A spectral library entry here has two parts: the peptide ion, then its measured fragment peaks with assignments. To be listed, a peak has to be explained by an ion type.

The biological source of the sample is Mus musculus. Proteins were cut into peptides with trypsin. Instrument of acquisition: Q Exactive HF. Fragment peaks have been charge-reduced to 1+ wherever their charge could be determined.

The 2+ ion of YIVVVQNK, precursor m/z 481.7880
[147.11,0.15] y1
[171.15,0.09] int(VV-28)
[185.17,0.05] int(IV-28)
[199.14,0.14] int(VV)
[200.14,0.02] int(VQ-28)
[213.16,0.02] int(IV)
[228.13,0.12] int(VQ)
[243.11,0.02] int(QN)
[244.13,0.03] y2-17
[249.16,1.00] a2
[261.16,0.21] y2
[277.15,0.37] b2
[298.21,0.05] int(VVV)
[327.20,0.04] int(VVQ)
[342.18,0.04] int(VQN)
[371.20,0.10] y3-18
[372.19,0.15] y3-17
[376.22,0.05] b3
[389.21,0.13] y3
[426.27,0.02] int(VVVQ)
[471.26,0.03] y4-17
[488.28,0.37] y4
[587.35,0.33] y5
[686.42,0.80] y6
[799.50,0.04] y7
P(correct): 0.99